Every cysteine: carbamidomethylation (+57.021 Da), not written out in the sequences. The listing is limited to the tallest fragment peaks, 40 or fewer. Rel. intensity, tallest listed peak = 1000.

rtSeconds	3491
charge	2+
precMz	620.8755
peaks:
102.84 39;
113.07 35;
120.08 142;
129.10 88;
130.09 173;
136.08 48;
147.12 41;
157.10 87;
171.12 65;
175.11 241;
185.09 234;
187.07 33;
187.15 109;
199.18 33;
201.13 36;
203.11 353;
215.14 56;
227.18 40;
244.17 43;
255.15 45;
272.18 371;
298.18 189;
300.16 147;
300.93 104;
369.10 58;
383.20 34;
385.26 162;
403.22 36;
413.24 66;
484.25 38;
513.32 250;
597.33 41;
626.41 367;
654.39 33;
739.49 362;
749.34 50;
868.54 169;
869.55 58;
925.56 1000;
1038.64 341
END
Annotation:
internal IG: 171.12
a2: 175.11
b2-H2O: 185.09
internal GE: 187.07
internal TI-CO: 187.15
internal LL-CO: 199.18
b2: 203.11
internal TI: 215.14
internal LL: 227.18
y2-NH3: 255.15
y2: 272.18
b3-H2O: 298.18
internal IGE: 300.16
y3: 385.26
internal IGEL: 413.24
b5-H2O: 484.25
y4: 513.32
b6-H2O: 597.33
y5: 626.41
y6: 739.49
y7: 868.54
y8: 925.56
y9: 1038.64
Sequences that fit:
#1 TTIGELLQIPR (confidence 0.99)
Modified residues: none; Formula: C55H97N15O17; Calculated mass: 1239.7187 Da; Mass error: +14.3 ppm; Intensity explained: 81%; Bond coverage: 8 of 10; Protein match: PucR family transcriptional regulator ligand-binding domain-containing protein (RAK27_04660, A0AAW9JRL6); Location: 2-12; Neutral mass: 1239.736 Da; Order not fixed by the main ion series: P10-R11

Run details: The sample: material: bacterial cells; medium: meat simulation medium; time: exponential growth phase. The protease used was trypsin. Tandem mass spectra were obtained on Q Exactive HF-X by means of HCD fragmentation.